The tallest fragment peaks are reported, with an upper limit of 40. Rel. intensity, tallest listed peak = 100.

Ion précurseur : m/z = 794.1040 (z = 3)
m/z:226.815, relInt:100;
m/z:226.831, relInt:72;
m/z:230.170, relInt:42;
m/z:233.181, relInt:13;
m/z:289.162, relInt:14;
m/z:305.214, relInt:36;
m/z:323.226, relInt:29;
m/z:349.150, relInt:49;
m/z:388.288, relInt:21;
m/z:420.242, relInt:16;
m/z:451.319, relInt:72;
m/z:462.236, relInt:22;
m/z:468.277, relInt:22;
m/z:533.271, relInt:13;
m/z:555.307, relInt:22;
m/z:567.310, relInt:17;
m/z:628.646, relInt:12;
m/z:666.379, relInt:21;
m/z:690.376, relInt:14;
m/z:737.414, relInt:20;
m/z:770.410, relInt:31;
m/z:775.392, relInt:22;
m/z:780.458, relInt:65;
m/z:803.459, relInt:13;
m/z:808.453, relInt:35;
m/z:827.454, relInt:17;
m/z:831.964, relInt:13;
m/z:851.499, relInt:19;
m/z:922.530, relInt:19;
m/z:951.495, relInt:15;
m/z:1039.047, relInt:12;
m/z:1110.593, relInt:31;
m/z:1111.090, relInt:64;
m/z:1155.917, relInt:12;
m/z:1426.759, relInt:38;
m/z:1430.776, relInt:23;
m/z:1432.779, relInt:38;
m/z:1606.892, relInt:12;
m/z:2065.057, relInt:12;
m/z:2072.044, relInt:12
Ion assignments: 305.214 intact tag, 451.319 y1, 468.277 b1, 555.307 b2, 690.376 a3, 775.392 b4, 803.459 y8 2+, 831.964 y9 2+
Call: (+304.21)-YSYGPSFDEFK(+304.21)K(+304.21)
Match confidence: fairly confident
Elemental formula: C94[13C]21H169N17[15N]6O30; Error: -1.3 ppm; Intensity explained: 19%; Bond coverage: 5 of 11; Taxon: Bdellovibrio bacteriovorus

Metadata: In terms of species, the sample is from Bdellovibrio bacteriovorus HD100. Recorded for this sample: strain: HD100 and K-12 MG1655; material: cell pellet; genotype: wild type; medium: Ca/HEPES buffer. Cleaved with trypsin. Acquisition was done on Orbitrap Fusion Lumos.